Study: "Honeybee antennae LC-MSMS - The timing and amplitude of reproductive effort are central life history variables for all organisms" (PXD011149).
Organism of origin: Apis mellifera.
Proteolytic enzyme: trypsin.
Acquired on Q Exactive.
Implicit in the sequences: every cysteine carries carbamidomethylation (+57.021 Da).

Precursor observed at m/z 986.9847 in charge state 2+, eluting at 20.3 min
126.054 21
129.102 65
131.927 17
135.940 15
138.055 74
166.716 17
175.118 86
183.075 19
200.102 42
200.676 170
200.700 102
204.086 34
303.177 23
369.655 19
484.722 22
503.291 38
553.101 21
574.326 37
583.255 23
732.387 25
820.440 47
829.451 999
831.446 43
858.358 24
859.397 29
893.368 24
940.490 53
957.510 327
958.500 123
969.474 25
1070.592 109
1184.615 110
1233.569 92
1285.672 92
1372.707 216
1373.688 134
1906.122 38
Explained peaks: 175.118 y(1) +R | 303.177 y(2) +Q | 503.291 y(4) +SL | 574.326 y(5) +A | 732.387 y(7) +SA | 829.451 y(8) +P | 957.510 y(9) +Q | 1070.592 y(10) +I | 1285.672 y(12) +TN | 1372.707 y(13) +S | 200.102 b(2) +AQ | 940.490 y(9)-NH3 | 183.075 b(2)-NH3 | 583.255 b(6)-H2O
Potential peptides:
#1 AQEGSQSTNIQPSAASLQR, 0.99
Modifications: none | Calculated monoisotopic mass: 1971.9610 Da | Precursor error: -3.1 ppm | Explained intensity: 62% | Source protein: MAP kinase-activating death domain protein (LOC409137, A0A7M7MUL6) | Protein positions: 819-837 | Organism: Apis mellifera | Measured neutral mass: 1971.955 Da